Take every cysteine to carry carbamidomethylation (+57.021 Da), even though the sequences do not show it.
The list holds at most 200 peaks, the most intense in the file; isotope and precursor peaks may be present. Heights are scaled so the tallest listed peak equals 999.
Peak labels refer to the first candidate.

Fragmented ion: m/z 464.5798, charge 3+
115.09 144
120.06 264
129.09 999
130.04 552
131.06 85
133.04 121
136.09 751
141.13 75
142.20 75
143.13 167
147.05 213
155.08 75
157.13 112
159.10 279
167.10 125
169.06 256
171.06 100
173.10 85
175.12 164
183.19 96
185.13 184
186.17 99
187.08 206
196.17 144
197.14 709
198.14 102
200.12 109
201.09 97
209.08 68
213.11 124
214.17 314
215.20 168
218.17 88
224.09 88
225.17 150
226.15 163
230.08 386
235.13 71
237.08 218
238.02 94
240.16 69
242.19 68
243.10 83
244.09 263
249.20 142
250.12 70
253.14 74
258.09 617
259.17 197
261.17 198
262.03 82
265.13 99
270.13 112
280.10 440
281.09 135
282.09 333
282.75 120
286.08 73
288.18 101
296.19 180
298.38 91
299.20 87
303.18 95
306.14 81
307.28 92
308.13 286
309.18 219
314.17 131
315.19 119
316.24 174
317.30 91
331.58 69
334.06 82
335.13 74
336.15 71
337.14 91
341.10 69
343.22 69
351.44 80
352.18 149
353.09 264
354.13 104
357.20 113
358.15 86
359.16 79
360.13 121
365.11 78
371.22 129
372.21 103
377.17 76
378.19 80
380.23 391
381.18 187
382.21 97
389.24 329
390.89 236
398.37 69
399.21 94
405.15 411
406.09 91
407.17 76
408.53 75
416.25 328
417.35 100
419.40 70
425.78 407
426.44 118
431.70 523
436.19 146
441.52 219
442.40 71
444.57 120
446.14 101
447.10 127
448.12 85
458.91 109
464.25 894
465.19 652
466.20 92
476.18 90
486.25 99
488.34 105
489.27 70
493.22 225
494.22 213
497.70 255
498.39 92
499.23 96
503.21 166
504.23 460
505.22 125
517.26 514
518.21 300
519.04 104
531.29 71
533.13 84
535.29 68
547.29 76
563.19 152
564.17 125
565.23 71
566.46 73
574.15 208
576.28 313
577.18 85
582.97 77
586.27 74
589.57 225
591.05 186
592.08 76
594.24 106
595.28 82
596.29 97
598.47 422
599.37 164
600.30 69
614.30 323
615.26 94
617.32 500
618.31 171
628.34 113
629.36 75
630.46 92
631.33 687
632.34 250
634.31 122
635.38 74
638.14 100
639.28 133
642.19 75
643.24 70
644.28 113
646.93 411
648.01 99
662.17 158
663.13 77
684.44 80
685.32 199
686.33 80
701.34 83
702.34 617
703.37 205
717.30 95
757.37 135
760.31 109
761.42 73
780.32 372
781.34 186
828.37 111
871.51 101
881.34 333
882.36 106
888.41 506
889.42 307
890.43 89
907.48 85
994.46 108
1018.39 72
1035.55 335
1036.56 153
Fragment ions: 147.05: y1, 303.18: y2, 416.25: y3, 517.26: y4, 631.33: y5, 316.24: y5++, 702.34: y6, 888.41: y7, 1035.55: y8, 598.47: y9++, 646.93: y10++, 431.70: y10+++, 197.14: b2, 357.20: b3, 504.23: b4, 129.09: y1-H2O, 169.06: a2, 120.06: imm. F, 159.10: imm. W, 417.35: y3 isotope, 505.22: b4 isotope, 632.34: y5 isotope, 703.37: y6 isotope, 889.42: y7 isotope, 1036.56: y8 isotope
Proposed sequence: VPCFWANTLRK
Match confidence: 99%
Close rivals: nothing close
Molecular formula: C64H98N18O15S
Matched intensity: 25%
Backbone bonds with an ion: 10 of 10
Precursor neutral mass: 1390.718 Da
Stretches of unproven order: none

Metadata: Taxon: Plasmodium berghei anka. Experimental condition: strain: ANKA. Fragment tolerance: 0.5 m/z.